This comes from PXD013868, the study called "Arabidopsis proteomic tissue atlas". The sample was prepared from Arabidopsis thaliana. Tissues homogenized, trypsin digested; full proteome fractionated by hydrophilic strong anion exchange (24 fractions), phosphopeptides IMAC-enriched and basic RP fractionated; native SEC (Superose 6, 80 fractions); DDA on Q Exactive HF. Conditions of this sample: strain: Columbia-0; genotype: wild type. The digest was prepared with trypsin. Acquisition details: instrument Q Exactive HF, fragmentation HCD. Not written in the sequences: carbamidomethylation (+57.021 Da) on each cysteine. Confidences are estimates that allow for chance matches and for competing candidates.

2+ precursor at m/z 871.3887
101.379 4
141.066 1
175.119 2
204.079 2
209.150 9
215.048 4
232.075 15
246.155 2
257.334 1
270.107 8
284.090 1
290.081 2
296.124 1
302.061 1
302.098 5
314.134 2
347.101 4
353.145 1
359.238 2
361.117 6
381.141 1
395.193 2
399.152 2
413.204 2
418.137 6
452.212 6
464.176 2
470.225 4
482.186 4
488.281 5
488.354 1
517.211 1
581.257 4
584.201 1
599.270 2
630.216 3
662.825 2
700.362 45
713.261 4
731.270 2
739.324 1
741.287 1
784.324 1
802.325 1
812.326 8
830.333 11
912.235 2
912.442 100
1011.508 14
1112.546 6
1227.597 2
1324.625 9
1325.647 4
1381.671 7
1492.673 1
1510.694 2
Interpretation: ACEGPDTVPDPDELAR 99%
Modified residues: only the fixed ones; Calculated monoisotopic mass: 1740.7625 Da; Bonds covered: 12 of 15; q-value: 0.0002
Assigned peaks: y(1) at 175.119, a(2) at 204.079, b(2) at 232.075, y(2) at 246.155, internal-GPD at 270.107, internal-CE at 290.081, internal-PDT-H2O at 296.124, internal-PDT at 314.134, internal-CEG at 347.101, y(3) at 359.238, b(3) at 361.117, internal-EGPD at 399.152, internal-PDTV at 413.204, b(4) at 418.137, y(4) at 488.281, b(6) at 630.216, y(12)++ at 662.825, y(6) at 700.362, b(7)-H2O at 713.261, b(7) at 731.270, b(8)-H2O at 812.326, b(8) at 830.333, y(8) at 912.442, y(9) at 1011.508, y(10) at 1112.546, y(11) at 1227.597, y(12) at 1324.625, y(13) at 1381.671, y(14)-H2O at 1492.673, y(14) at 1510.694